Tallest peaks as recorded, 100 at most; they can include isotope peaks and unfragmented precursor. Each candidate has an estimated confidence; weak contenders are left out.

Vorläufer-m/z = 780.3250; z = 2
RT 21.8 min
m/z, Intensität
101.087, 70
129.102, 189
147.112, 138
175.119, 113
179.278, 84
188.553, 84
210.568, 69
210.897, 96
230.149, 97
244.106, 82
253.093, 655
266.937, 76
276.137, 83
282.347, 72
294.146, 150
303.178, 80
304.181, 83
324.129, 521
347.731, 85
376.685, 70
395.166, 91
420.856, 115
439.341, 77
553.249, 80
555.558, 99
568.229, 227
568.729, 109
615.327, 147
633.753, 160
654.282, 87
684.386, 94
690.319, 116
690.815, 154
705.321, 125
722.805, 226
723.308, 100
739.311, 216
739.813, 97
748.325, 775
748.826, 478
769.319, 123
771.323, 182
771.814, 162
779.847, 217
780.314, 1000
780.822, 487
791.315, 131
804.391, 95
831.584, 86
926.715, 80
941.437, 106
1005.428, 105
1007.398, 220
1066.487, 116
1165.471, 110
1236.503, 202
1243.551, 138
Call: DHAAC(+57.02)HVTDQMM(+15.99)K
Posterior probability: 99%
Modified residues: carbamidomethylation on C5 and oxidation on M12
Precursor mass error: +1.8 ppm
Measured neutral mass: 1558.635 Da
Fragment annotation: prec-CH4SO++ (748.325), b_2 (253.093), b_3 (324.129), prec-CH4SO++ iso1 (748.826), b_10++ (568.229), y_12++ (722.805), b_9 (1007.398), y_10 (1236.503), y_1-H2O (129.102), prec-H2O++ (771.323), prec-NH3++ (771.814), b_11++ (633.753), y_2 (294.146), y_11-CH4SO (1243.551), y_1 (147.112), b_7 (791.315), y_6-CH4SO (705.321), y_6 (769.319), y_9 (1165.471), b_10++ iso1 (568.729), y_12++ iso1 (723.308), y_2-CH4SO (230.149), y_7-CH4SO (804.391), b_4 (395.166), y_11++ (654.282), y_2-H2O (276.137), y_4 (553.249)

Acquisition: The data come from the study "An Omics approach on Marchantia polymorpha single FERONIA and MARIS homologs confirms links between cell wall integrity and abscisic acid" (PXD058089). The sample was taken from Marchantia polymorpha. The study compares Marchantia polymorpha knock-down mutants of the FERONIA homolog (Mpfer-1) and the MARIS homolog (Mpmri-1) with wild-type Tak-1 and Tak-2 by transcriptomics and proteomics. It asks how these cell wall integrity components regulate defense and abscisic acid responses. Sample conditions: run type: fraction series; material: thallus with rhizoids; pooled conditions: Tak-1, Tak-2, Mpfer-1, Mpmri-1; extract: strong cation exchange fractionation; fraction: SCX fraction 8. The proteins had been digested by trypsin. Spectra were acquired by HCD fragmentation; the instrument was Q Exactive Plus.